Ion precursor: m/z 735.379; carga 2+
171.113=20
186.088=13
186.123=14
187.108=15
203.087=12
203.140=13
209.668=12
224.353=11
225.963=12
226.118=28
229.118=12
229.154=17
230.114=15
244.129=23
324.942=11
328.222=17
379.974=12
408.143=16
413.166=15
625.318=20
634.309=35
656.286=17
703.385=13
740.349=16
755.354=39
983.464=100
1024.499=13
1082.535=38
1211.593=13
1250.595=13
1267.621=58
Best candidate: DKPEDAVLDVQGIA (85%); alternatively something unlisted (15%)
Modifications: none; Calculated mass: 1468.7409 Da; Matched intensity: 67%
Peaks accounted for:
int AV 171.113
int QG 186.088
y2 203.140
b2-H2O 226.118
int LD 229.118
b2 244.129
int PEDA 413.166
int PEDAVL 625.318
b12++ 634.309
b6 656.286
b7 755.354
b9 983.464
b10 1082.535
b12-NH3 1250.595
b12 1267.621

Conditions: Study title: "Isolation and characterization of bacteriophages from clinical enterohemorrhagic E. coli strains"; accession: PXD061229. Sample conditions: organism: Escherichia phage; strain: phi346; material: CsCl-purified phage particles; shiga toxin gene: stx2a present. Peptides were generated by digestion with trypsin. Fragmentation: HCD; instrument: Orbitrap Fusion Lumos.